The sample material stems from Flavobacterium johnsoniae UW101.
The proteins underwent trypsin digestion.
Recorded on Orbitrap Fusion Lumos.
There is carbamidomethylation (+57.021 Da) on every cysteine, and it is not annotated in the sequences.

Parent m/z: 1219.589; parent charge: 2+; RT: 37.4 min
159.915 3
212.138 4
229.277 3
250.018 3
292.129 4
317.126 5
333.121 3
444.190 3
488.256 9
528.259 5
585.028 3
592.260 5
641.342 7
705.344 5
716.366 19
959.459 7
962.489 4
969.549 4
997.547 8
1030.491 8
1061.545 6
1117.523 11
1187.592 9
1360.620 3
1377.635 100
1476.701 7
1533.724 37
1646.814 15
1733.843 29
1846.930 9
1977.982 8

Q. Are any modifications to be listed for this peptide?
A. Yes, oxidation on M2.

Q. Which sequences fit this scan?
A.
- KM[Oxidation]NAMISLGVPYSAQDVENAQR: 0.98

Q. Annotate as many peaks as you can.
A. 212.138: b2-CH4SO, 317.126: NAM internal, 333.121: M[Oxidation]NA internal, 444.190: b4-NH3, 488.256: y4, 528.259: b5-CH4SO, 592.260: b5, 641.342: b6-CH4SO, 705.344: b6, 716.366: y6, 959.459: y8, 962.489: b9, 997.547: b10-CH4SO, 1030.491: y9, 1061.545: b10, 1117.523: y10, 1187.592: p-CH4SO^2, 1360.620: y12-NH3, 1377.635: y12, 1476.701: y13, 1533.724: y14, 1646.814: y15, 1733.843: y16, 1846.930: y17, 1977.982: y18

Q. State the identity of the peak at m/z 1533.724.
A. The signal at m/z 1533.724 is annotated y14: the last 14 residues (GVPYSAQDVENAQR), charge 1+.

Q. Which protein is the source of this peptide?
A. cytochrome-c oxidase (Fjoh_2537, A5FGW0), residues 641 to 662.

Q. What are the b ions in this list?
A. b5, b6, b9 and b10.

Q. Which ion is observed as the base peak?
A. The m/z 1377.635 peak is y12, meaning the last 12 residues (PYSAQDVENAQR), charge 1+.